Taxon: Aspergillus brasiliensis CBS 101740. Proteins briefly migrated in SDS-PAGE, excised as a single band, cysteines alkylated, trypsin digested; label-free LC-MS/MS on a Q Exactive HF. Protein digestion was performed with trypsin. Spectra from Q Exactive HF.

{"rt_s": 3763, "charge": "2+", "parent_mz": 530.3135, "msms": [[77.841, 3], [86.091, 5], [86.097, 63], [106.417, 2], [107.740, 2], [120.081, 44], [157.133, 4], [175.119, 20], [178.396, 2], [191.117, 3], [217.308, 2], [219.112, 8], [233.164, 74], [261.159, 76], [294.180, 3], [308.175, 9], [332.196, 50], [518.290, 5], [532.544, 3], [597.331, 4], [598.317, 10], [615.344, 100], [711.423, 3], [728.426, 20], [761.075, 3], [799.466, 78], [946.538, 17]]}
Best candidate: IFALPTIER
Match confidence: 0.99
PTMs: none
Calculated mass: 1058.6124 Da
Error: +0.0 ppm
Bonds covered: 6 of 8
Source protein: Cholesterol oxidase (ASPBRDRAFT_204420, A0A1L9URA2)
Neutral mass: 1058.612 Da
Matched peaks:
y1: 175.119
y4: 518.290
y5: 615.344
y5(2+): 308.175
y6: 728.426
y7: 799.466
y8: 946.538
b2: 261.159
b3: 332.196
y5-18: 597.331
y5-17: 598.317
a2: 233.164
internal FA-28: 191.117
internal FA: 219.112
imm L/I: 86.097
imm F: 120.081